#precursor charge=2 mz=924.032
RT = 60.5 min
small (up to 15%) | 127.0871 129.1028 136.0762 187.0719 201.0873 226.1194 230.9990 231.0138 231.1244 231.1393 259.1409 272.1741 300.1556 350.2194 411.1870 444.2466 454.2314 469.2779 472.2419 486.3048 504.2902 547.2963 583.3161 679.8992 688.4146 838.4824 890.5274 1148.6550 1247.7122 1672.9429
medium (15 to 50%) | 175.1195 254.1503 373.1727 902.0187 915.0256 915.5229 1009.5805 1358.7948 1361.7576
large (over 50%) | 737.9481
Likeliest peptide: ATAEVPLRPNVVNPITR
ID confidence: 90%
Monoisotopic mass: 1846.0425 Da
Bond coverage: 7 of 16
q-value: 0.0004
Measured neutral mass: 1846.049 Da
Peaks accounted for:
m/z 175.1195: y1
m/z 486.3048: y4
m/z 1009.5805: y9
m/z 688.4146: y12²⁺
m/z 737.9481: y13²⁺
m/z 373.1727: b4
m/z 472.2419: b5
m/z 838.4824: b8
m/z 1148.6550: b11
m/z 1247.7122: b12
m/z 1361.7576: b13
m/z 1672.9429: b16
m/z 259.1409: y2-NH3
m/z 469.2779: y4-NH3
m/z 583.3161: y5-NH3
m/z 1358.7948: y12-NH3
m/z 679.8992: y12-NH3²⁺
m/z 226.1194: b3-H2O
m/z 454.2314: b5-H2O
m/z 444.2466: a5
m/z 915.0256: precursor-H2O²⁺
m/z 915.5229: precursor-NH3²⁺
m/z 201.0873: int AE
m/z 300.1556: int AEV

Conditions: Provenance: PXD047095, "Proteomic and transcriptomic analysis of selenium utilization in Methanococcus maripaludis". Organism: Methanococcus maripaludis. Experimental condition: strain: JJ (DSM 2067); genome: CP026606; material: cells; medium: McSe medium. Peptides were generated by digestion with trypsin. Run on Q Exactive, fragmented with HCD.